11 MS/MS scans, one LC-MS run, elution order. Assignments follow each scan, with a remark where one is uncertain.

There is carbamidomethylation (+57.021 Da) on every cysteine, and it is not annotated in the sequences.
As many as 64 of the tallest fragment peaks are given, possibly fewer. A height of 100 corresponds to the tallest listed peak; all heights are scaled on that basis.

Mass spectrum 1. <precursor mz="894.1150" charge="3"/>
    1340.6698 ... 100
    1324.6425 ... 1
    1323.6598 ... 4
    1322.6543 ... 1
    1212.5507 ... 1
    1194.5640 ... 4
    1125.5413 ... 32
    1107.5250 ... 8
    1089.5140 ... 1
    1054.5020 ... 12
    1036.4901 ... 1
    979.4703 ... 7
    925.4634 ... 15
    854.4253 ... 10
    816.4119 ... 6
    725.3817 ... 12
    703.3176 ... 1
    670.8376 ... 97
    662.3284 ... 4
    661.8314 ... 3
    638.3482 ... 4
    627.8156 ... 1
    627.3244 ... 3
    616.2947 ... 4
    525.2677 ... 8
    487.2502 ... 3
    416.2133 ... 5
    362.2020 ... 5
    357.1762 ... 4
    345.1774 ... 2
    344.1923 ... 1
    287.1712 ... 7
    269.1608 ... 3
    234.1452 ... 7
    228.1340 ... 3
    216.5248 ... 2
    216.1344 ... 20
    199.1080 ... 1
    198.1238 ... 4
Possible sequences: unassigned

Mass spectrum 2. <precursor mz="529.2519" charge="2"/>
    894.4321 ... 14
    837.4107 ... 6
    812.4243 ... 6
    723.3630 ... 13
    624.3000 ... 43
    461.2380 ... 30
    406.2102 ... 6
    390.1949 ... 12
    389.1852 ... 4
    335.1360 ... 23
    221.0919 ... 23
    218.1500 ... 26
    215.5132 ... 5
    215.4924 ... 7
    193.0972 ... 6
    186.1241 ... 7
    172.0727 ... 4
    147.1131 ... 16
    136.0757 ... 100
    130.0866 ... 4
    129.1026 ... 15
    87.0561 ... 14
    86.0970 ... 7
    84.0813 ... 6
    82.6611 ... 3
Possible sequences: {"YGNVYAGDAK": "99%"}
Assignments: y1 at 147.1131; y2 at 218.1500; y4 at 390.1949; y5 at 461.2380; y6 at 624.3000; y7 at 723.3630; y8 at 837.4107; y9 at 894.4321; b2 at 221.0919; b3 at 335.1360; y1-H2O at 129.1026; y1-NH3 at 130.0866; a2 at 193.0972; internal GN at 172.0727; Imm-K-NH3 at 84.0813; Imm-N at 87.0561; Imm-Y at 136.0757

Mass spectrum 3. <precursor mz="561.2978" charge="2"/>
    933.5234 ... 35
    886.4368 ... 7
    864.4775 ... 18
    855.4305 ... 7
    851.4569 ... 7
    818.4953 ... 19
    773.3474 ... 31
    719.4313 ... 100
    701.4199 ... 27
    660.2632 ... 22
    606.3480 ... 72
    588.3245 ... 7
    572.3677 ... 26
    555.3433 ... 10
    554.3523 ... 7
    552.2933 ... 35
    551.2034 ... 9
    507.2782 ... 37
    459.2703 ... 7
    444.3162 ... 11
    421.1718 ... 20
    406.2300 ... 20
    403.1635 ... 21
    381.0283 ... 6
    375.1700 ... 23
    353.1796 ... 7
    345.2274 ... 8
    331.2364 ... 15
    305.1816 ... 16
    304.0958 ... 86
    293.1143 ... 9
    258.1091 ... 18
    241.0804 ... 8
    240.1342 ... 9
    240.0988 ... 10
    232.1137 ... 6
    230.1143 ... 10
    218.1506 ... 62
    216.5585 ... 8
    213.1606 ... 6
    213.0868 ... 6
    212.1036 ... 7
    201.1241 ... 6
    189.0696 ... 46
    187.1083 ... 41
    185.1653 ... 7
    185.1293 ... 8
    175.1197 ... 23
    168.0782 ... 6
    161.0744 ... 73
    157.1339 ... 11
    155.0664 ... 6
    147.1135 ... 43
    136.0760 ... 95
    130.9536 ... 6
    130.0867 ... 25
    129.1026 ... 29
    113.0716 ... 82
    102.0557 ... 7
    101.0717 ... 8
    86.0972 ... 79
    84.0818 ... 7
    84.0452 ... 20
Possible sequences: {"GMDVIVTTSAK": "99%"}
Assignments: y1 at 147.1135; y2 at 218.1506; y3 at 305.1816; y4 at 406.2300; y5 at 507.2782; y6 at 606.3480; y7 at 719.4313; y8 at 818.4953; y9 at 933.5234; b2 at 189.0696; b3 at 304.0958; b4 at 403.1635; y1-H2O at 129.1026; y1-NH3 at 130.0867; y2-NH3 at 201.1241; y7-H2O at 701.4199; b9-H2O at 886.4368; a2 at 161.0744; a4 at 375.1700; prec-H2O++ at 552.2933; internal VI-CO at 185.1653; internal VI at 213.1606; Imm-K-NH3 at 84.0818; Imm-L/I at 86.0972

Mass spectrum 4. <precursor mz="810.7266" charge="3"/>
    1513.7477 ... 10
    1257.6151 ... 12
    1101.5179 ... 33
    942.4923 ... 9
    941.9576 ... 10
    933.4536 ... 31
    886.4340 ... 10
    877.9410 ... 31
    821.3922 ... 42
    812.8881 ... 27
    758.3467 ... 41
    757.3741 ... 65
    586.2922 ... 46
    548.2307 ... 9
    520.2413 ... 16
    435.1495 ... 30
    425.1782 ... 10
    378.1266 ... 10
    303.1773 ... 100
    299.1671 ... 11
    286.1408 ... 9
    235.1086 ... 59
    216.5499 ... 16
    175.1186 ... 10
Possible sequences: {"DFDGLQLQGQAGVSQKGDAPDQR": "99%"}
Assignments: y1 at 175.1186; y2 at 303.1773; y5 at 586.2922; y7 at 758.3467; y8 at 886.4340; y10 at 1101.5179; y12 at 1257.6151; y15 at 1513.7477; y15++ at 757.3741; y16++ at 821.3922; y17++ at 877.9410; y18++ at 941.9576; b3 at 378.1266; b4 at 435.1495; b5 at 548.2307; y16-NH3++ at 812.8881; y18-NH3++ at 933.4536; a2 at 235.1086; a5 at 520.2413; internal DGL at 286.1408

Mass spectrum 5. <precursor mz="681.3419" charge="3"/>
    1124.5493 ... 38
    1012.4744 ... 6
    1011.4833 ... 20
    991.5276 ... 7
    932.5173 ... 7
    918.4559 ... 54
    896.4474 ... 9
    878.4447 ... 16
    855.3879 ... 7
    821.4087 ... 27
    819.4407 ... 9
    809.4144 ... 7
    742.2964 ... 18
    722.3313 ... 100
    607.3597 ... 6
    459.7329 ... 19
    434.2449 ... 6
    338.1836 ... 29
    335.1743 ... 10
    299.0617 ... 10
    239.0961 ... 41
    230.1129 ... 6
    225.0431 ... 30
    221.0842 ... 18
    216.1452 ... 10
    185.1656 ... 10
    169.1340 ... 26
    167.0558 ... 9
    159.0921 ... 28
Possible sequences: {"IGVISHDSSIDPVGACVGMK": "90%"}
Assignments: y3 at 335.1743; y4 at 434.2449; y7 at 722.3313; y8 at 821.4087; y9 at 918.4559; y9++ at 459.7329; b6 at 607.3597; b8 at 809.4144; b9 at 896.4474; b11 at 1124.5493; b9-H2O at 878.4447; b10-H2O at 991.5276; internal ISH at 338.1836

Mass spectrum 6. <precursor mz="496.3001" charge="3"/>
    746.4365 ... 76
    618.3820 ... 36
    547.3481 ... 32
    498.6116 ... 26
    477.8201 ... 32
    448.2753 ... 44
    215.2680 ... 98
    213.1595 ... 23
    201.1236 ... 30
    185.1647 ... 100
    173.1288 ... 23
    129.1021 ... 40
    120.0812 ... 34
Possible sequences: {"VLLSSLQGAAVTSIK": "90%"}
Assignments: y4 at 448.2753; y5 at 547.3481; y6 at 618.3820; y8 at 746.4365; b2 at 213.1595; y1-H2O at 129.1021; a2 at 185.1647; internal LS-CO at 173.1288; internal LS at 201.1236

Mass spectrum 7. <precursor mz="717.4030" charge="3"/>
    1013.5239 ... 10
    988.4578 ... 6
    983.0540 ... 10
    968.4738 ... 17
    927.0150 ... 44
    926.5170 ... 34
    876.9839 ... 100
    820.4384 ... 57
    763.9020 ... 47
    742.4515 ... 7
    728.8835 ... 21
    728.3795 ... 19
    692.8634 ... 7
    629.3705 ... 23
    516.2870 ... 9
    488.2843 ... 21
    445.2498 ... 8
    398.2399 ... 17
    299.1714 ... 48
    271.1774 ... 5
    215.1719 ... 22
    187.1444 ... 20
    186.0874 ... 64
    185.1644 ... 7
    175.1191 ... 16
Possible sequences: {"ANLVIIAATNRPEAIDEALR": "99%"}
Assignments: y1 at 175.1191; y4 at 488.2843; y9 at 1013.5239; y12++ at 692.8634; y13++ at 728.3795; y14++ at 763.9020; y15++ at 820.4384; y16++ at 876.9839; y17++ at 926.5170; y18++ at 983.0540; b2 at 186.0874; b3 at 299.1714; b4 at 398.2399; a3 at 271.1774; y13++ M+1 at 728.8835; y17++ M+1 at 927.0150

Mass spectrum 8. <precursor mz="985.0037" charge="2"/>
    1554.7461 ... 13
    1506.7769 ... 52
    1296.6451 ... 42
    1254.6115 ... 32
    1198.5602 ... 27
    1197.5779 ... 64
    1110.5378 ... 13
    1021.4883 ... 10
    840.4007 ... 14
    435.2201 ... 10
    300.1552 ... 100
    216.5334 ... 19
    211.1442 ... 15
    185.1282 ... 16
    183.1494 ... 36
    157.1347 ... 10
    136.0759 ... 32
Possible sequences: {"ALDYPIVSGNVSLYNESK": "90%"}
Assignments: y7 at 840.4007; y10 at 1110.5378; y11 at 1197.5779; y12 at 1296.6451; y14 at 1506.7769; b2 at 185.1282; b3 at 300.1552; a2 at 157.1347; internal PI-CO at 183.1494; internal PI at 211.1442; Imm-Y at 136.0759

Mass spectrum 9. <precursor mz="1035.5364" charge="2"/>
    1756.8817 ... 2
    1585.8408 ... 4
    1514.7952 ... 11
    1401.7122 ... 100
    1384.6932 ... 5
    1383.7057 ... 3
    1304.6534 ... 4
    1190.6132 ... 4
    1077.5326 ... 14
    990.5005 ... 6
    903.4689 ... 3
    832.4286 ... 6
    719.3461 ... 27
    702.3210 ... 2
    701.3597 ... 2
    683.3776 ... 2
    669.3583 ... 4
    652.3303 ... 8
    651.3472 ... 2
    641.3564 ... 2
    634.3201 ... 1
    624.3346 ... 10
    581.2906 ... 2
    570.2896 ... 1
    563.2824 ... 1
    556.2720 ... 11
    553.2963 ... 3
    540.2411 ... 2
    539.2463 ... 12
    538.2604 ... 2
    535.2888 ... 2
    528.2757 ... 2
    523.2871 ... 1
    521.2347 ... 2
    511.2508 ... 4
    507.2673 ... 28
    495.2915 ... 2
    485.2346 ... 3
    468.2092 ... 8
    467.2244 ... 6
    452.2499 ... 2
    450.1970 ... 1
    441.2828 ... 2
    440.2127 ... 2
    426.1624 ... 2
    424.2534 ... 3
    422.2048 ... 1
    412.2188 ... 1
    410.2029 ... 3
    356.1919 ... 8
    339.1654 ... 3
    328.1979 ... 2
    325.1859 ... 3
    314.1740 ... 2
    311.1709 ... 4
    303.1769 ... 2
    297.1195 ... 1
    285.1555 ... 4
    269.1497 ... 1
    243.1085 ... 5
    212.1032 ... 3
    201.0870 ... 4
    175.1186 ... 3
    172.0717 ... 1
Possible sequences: {"AELGNALPNLSSALPDGFQR": "99%"}
Assignments: y1 at 175.1186; y2 at 303.1769; y4 at 507.2673; y6 at 719.3461; y7 at 832.4286; y8 at 903.4689; y9 at 990.5005; y10 at 1077.5326; y11 at 1190.6132; y12 at 1304.6534; y13 at 1401.7122; y13++ at 701.3597; y14 at 1514.7952; y15 at 1585.8408; y17 at 1756.8817; b2 at 201.0870; b3 at 314.1740; b5 at 485.2346; b6 at 556.2720; b7 at 669.3583; y6-NH3 at 702.3210; y13-H2O at 1383.7057; y13-NH3 at 1384.6932; b5-H2O at 467.2244; b5-NH3 at 468.2092; b6-H2O at 538.2604; b6-NH3 at 539.2463; b7-H2O at 651.3472; b7-NH3 at 652.3303; a6 at 528.2757; internal GN at 172.0717; internal PN at 212.1032; internal GNA at 243.1085; internal LGN at 285.1555; internal LPN at 325.1859; internal LGNA at 356.1919; internal PNLS at 412.2188; internal PNLSSA at 570.2896

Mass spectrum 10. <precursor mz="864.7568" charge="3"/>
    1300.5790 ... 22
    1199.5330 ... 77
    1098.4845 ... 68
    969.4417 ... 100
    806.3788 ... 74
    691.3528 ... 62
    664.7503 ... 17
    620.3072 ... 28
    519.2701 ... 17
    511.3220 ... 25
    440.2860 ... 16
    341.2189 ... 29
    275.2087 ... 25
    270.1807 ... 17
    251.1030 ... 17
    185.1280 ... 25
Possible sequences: {"VAVGLAVTSPYSFTTEYDATSWAR": "90%"}
Assignments: y4 at 519.2701; y6 at 691.3528; y7 at 806.3788; y8 at 969.4417; y9 at 1098.4845; y10 at 1199.5330; y11 at 1300.5790; b3 at 270.1807; b5 at 440.2860; b6 at 511.3220; internal LA at 185.1280; internal YS at 251.1030; internal AVGL at 341.2189

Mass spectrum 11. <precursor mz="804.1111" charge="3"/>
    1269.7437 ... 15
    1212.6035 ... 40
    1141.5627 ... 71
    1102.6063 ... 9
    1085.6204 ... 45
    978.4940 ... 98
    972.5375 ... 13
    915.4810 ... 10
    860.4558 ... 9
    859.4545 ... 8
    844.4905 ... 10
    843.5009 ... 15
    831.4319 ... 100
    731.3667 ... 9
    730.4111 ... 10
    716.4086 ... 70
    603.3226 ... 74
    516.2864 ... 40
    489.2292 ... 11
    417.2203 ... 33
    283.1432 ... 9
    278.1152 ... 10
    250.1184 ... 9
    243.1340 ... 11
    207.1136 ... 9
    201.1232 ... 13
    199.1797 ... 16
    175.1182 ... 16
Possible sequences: {"LIKPYLDIELAYFDLSVQNR": "90%"}
Assignments: y1 at 175.1182; y3 at 417.2203; y4 at 516.2864; y5 at 603.3226; y6 at 716.4086; y7 at 831.4319; y8 at 978.4940; y9 at 1141.5627; y10 at 1212.6035; b7 at 843.5009; b9 at 1085.6204; b11 at 1269.7437; a2 at 199.1797; internal LS at 201.1232; internal IE at 243.1340

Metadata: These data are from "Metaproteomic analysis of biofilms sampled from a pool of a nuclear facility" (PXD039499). Biofilms were scraped from the walls of a nuclear facility storage pool at four locations. Each sample was analysed once by metaproteomics to identify taxa and compare the functions of the two main genera. Sample conditions: organism: biofilm bacterial community (Sphingomonas, Caulobacter, Acidovorax); material: biofilm scraped from pool wall; setting: storage pool for radioactive materials in a nuclear facility. The sample was digested using trypsin. Acquisition was done on Q Exactive HF.